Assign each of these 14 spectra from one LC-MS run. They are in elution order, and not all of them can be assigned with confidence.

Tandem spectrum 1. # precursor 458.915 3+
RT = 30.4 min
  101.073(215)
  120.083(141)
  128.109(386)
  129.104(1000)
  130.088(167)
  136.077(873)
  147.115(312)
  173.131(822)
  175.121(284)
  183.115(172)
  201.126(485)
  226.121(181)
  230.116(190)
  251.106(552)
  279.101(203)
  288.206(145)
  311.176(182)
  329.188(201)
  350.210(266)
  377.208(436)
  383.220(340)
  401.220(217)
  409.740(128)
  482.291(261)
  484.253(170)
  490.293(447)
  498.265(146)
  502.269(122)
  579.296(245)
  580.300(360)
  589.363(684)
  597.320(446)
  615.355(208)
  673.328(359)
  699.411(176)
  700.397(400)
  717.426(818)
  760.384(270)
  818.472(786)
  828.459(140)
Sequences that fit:
1) KNSATIYDVAHR | confident, 99%
Fragment ions: imm Y 136.077, y1 175.121, b2-NH3 226.121, y3 383.220, b4 401.220, y4 482.291, b5-H2O 484.253, b5 502.269, y5 597.320, b6 615.355, y6 760.384
Likely co-fragmented peptide: VTQVLTEK (2+), giving y1 147.115, b2 201.126, b3 329.188, y3 377.208, y4 490.293, y5 589.363, y6 717.426, y7 818.472

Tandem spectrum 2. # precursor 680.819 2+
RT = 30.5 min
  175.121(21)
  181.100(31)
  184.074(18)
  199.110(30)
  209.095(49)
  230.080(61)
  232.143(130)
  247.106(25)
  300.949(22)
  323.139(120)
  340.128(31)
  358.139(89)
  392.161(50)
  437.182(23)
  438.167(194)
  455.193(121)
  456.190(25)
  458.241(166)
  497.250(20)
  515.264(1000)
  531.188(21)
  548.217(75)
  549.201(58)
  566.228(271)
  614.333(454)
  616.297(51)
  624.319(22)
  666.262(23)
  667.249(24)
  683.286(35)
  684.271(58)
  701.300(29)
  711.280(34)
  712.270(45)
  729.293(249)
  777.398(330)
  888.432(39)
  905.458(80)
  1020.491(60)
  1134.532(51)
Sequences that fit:
1) EPNDQYVGPEGR | confident, 99%
Fragment ions: y1 175.121, a2 199.110, b2-H2O 209.095, int ND 230.080, y2 232.143, b3-H2O 323.139, int NDQ 358.139, b4-H2O 438.167, int PNDQ 455.193, y4 458.241, y5-H2O 497.250, y5 515.264, b5-H2O 566.228, y6 614.333, y11(2+) 616.297, b6-H2O 729.293, y7 777.398, y8-NH3 888.432, y8 905.458, y9 1020.491, y10 1134.532

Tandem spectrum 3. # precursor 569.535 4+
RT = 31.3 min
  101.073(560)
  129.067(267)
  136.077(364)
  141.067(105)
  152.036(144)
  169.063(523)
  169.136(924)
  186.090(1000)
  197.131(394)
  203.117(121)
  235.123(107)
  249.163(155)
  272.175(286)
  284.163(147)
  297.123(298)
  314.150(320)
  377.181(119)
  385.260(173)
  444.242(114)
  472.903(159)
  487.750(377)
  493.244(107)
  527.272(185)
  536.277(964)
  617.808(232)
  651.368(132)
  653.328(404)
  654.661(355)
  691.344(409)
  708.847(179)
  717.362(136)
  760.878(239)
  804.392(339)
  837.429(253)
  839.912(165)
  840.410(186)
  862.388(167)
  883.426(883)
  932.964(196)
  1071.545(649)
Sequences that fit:
1) GQQPVSASSQAYPHGEHEIPR | confident, 99%
Fragment ions: imm Q 101.073, imm Y 136.077, b2-NH3 169.063, int PV-CO 169.136, b2 186.090, int PV 197.131, int PH 235.123, y2 272.175, int PVS 284.163, b3-NH3 297.123, b3 314.150, y3 385.260, y8(2+) 487.750, b5-NH3 493.244, y9-H2O(2+) 527.272, y9(2+) 536.277, y10(2+) 617.808, y5 651.368, y11(2+) 653.328, y18(3+) 654.661, y12-NH3(2+) 708.847, y12(2+) 717.362, y13(2+) 760.878, y14(2+) 804.392, y7 837.429, y15(2+) 839.912, y15(2+) isotope 840.410, y16(2+) 883.426, y17(2+) 932.964, y9 1071.545

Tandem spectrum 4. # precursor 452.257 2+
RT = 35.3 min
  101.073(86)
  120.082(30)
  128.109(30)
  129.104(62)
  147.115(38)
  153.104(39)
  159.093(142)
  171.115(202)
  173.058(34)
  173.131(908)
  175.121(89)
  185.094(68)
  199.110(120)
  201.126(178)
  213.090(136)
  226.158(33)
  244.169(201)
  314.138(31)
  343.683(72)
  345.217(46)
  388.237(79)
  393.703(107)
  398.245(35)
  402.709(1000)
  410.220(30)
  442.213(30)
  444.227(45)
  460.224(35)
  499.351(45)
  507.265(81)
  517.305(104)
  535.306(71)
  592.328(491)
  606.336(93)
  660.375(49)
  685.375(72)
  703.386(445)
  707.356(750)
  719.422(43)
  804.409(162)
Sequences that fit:
1) TVWTATPK | confident, 99%
Fragment ions: y1-H2O 129.104, y1 147.115, imm W 159.093, a2 173.131, b2 201.126, y2-H2O 226.158, y2 244.169, y6-NH3(2+) 343.683, y3 345.217, y4-H2O 398.245, int WTAT 460.224, y5 517.305, y6-H2O 685.375, y6 703.386
Likely co-fragmented peptide: TPDGFNVR (2+), giving y1 175.121, b2 199.110, b3 314.138, y3 388.237, y4 535.306, y5 592.328, y6 707.356, y7 804.409

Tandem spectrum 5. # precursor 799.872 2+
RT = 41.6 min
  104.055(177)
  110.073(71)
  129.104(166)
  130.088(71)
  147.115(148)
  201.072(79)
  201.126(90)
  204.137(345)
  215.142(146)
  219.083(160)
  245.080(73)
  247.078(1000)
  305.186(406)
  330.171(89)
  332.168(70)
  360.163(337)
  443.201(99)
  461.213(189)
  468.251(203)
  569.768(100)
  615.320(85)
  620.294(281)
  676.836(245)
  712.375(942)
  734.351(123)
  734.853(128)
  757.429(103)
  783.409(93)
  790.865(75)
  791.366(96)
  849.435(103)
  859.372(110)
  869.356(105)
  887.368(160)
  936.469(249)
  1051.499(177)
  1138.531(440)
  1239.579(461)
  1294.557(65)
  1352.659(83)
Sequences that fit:
1) MDITSDSHPFYTGK | confident, 99%
Fragment ions: imm M 104.055, imm H 110.073, y1-H2O 129.104, y1-NH3 130.088, y1 147.115, y2 204.137, int IT 215.142, a2 219.083, b2 247.078, y3 305.186, int DIT 330.171, a3 332.168, b3 360.163, b4-H2O 443.201, b4 461.213, y4 468.251, y10(2+) 569.768, y5 615.320, y11(2+) 620.294, y12(2+) 676.836, y6 712.375, y13(2+) 734.351, y13(2+) isotope 734.853, prec-H2O(2+) 790.865, prec-NH3(2+) 791.366, y7 849.435, a8 859.372, b8-H2O 869.356, b8 887.368, y8 936.469, y9 1051.499, y10 1138.531, y11 1239.579, b11 1294.557, y12 1352.659

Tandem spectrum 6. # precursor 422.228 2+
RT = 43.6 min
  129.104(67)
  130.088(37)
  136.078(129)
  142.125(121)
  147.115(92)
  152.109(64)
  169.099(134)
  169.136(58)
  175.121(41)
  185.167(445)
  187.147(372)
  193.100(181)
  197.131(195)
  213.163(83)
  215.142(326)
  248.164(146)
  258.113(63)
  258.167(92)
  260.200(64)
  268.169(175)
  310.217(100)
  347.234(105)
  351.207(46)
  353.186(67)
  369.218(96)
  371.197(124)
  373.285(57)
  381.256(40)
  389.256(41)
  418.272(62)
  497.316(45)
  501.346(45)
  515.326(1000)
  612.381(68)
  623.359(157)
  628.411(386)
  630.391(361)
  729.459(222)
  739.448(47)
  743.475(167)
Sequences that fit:
1) GYSFTLR | fairly confident, 85%
Fragment ions: imm Y 136.078, y1 175.121, a2 193.100, y3 389.256, y5 623.359

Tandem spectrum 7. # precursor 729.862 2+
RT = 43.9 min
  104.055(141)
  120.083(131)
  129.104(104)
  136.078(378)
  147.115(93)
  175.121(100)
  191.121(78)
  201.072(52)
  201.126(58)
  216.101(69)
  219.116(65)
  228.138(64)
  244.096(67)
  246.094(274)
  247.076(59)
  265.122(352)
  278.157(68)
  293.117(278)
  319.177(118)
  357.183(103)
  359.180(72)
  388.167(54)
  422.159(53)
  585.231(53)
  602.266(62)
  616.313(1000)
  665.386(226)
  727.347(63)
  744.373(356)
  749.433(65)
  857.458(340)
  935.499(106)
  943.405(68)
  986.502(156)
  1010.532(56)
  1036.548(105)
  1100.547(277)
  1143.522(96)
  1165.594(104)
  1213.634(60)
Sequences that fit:
1) MNLNELQPAEGSR | confident, 99%
Fragment ions: imm M 104.055, y1 175.121, int NE-CO 216.101, int NL 228.138, int NE 244.096, b2 246.094, y3 319.177, int LNE 357.183, b3 359.180, b5 602.266, y6 616.313, y7-NH3 727.347, y7 744.373, y8 857.458, y9 986.502, y10 1100.547, y11 1213.634

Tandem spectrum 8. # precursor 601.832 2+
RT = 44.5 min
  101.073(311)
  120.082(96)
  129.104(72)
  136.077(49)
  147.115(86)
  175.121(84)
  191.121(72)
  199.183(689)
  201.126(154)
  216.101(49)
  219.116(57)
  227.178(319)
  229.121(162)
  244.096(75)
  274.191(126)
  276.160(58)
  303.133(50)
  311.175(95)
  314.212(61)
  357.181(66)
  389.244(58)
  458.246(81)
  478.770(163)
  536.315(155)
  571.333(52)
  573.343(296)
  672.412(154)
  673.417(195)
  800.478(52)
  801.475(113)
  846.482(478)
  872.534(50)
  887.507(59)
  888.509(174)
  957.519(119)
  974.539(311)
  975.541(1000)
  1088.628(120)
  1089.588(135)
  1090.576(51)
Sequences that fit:
1) IDQPNVFIEK | confident, 99%
Fragment ions: imm Q 101.073, imm F 120.082, y1-H2O 129.104, y1 147.115, a2 201.126, b2 229.121, y2 276.160, int PNV 311.175, b3 357.181, y3 389.244, int PNVF 458.246, y8-H2O(2+) 478.770, y4 536.315, int PNVFI 571.333, y7 846.482, y8-NH3 957.519, y8 974.539

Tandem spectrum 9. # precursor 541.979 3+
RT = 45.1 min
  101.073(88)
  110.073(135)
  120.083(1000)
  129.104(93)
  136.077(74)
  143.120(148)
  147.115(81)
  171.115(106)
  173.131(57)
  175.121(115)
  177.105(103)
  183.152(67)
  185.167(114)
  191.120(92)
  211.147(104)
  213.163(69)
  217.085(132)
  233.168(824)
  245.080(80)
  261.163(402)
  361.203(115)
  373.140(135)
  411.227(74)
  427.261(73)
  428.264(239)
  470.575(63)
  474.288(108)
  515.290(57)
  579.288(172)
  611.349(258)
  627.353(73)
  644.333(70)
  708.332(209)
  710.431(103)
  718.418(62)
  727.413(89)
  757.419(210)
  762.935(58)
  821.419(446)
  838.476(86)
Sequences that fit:
1) VATVVAHDISATLAQK | fairly confident, 90%
Fragment ions: imm Q 101.073, imm H 110.073, y1-H2O 129.104, a2 143.120, y1 147.115, b2 171.115, y12(2+) 627.353, y7 718.418, y14(2+) 727.413, y15(2+) 762.935

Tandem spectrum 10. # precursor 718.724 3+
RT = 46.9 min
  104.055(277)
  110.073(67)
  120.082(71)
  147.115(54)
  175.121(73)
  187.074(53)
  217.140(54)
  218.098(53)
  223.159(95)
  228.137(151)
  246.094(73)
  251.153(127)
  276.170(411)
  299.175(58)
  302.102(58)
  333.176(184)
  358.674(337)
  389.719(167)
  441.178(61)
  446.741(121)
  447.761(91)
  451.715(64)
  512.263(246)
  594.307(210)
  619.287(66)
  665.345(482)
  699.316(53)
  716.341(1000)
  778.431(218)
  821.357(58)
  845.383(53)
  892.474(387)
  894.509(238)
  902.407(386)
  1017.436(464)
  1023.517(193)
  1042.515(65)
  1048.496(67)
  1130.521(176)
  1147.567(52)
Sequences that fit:
1) RGDYNGGTVQVIPHITDAIK | fairly confident, 90%
Fragment ions: imm H 110.073, y1 147.115, y8(2+) 447.761, b9-H2O(2+) 451.715, b8 821.357, y8 894.509, b9-H2O 902.407, b10 1048.496, b11-NH3 1130.521, b11 1147.567
Likely co-fragmented peptide: HISAGQALNMLDGEPNNDTR (3+), giving y1 175.121, b2 251.153, y2 276.170, b6 594.307, y5 619.287, b7 665.345, y6 716.341, b8 778.431, y7 845.383, b9 892.474, y9 1017.436, b10 1023.517

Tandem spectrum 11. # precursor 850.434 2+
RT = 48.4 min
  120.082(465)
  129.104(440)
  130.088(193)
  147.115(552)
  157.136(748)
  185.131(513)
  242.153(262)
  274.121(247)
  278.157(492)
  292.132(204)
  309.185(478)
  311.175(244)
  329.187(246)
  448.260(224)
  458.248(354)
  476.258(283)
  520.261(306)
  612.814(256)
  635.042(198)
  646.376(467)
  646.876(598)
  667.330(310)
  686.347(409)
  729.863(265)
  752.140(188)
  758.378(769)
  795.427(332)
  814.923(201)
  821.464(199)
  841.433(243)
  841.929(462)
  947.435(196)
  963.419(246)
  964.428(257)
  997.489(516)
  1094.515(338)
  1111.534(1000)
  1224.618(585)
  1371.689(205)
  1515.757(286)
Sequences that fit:
1) ALGSFLNSDKFNQMK | fairly confident, 90%
Fragment ions: imm F 120.082, y1-H2O 129.104, y1-NH3 130.088, y1 147.115, a2 157.136, b2 185.131, b3 242.153, int GSF-H2O 274.121, y2 278.157, int GSF 292.132, b4-H2O 311.175, b4 329.187, a5 448.260, b5-H2O 458.248, b5 476.258, y4 520.261, y10(2+) 612.814, y5 667.330, y11(2+) 686.347, y12(2+) 729.863, y13(2+) 758.378, y6 795.427, y14(2+) 814.923, prec-H2O(2+) 841.433, prec-NH3(2+) 841.929, y8 997.489, y9-NH3 1094.515, y9 1111.534, y10 1224.618, y11 1371.689, y13 1515.757

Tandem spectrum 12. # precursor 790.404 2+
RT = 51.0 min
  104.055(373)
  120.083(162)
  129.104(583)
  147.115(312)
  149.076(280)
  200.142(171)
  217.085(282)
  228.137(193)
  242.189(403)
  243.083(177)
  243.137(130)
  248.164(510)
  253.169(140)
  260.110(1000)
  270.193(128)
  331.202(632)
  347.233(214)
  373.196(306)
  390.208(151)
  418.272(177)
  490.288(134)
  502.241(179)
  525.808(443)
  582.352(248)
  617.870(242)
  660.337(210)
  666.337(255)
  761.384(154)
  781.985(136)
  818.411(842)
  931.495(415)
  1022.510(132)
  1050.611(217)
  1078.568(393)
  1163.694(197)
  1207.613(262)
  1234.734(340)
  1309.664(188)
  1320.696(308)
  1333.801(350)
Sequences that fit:
1) MQLEFLGTGSGQPSK | confident, 99%
Fragment ions: imm M 104.055, imm F 120.083, y1-H2O 129.104, y1 147.115, b2-NH3 243.083, int LE 243.137, b2 260.110, y3 331.202, b3 373.196, int LEF 390.208, b4 502.241, y7 660.337, y8 761.384, y9 818.411, y10 931.495, y11 1078.568, y12 1207.613, y13 1320.696
Likely co-fragmented peptide: LRPLQIEEAIAVTK (2+), giving y2 248.164, y3 347.233, y4 418.272, b9 1050.611, b10 1163.694, b11 1234.734, b12 1333.801

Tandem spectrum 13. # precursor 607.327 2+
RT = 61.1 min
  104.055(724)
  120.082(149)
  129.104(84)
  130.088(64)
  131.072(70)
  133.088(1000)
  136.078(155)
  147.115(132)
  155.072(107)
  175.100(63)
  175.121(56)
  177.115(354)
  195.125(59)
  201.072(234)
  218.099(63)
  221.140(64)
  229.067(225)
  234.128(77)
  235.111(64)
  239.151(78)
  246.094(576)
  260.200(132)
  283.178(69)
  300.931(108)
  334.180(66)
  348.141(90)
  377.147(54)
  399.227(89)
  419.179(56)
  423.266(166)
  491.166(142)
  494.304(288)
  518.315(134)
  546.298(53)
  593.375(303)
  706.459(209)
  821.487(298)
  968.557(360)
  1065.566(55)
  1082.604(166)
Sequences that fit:
1) MNFDIVAYLK | confident, 99%
Fragment ions: imm M 104.055, imm F 120.082, y1-H2O 129.104, y1-NH3 130.088, imm Y 136.078, y1 147.115, a2 218.099, b2-NH3 229.067, int AY 235.111, b2 246.094, y2 260.200, int VAY 334.180, int DIVA 399.227, y3 423.266, b4-NH3 491.166, y4 494.304, y5 593.375, y6 706.459, y7 821.487, y8 968.557, y9-NH3 1065.566, y9 1082.604

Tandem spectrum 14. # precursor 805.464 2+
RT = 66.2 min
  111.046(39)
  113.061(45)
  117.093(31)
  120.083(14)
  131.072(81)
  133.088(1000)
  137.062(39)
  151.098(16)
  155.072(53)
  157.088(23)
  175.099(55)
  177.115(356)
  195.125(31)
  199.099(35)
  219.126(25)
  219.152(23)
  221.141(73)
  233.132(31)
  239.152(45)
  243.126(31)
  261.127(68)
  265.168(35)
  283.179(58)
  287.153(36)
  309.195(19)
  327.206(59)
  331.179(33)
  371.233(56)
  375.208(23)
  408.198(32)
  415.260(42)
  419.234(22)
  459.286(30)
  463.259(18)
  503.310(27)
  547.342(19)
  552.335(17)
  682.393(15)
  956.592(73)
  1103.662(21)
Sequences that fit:
1) FVPYFPLASGLLTGK | tentative, 60%
Fragment ions: imm F 120.083, a2 219.152, y11(2+) 552.335, y13(2+) 682.393, y10 956.592, y11 1103.662

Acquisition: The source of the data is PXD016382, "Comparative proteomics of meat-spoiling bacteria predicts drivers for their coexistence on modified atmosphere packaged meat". Conditions of this sample: material: bacterial cells; medium: meat simulation medium; time: exponential growth phase. Enzyme used for proteolysis: trypsin. Peptides were fragmented with HCD and the spectra were recorded on Q Exactive HF-X.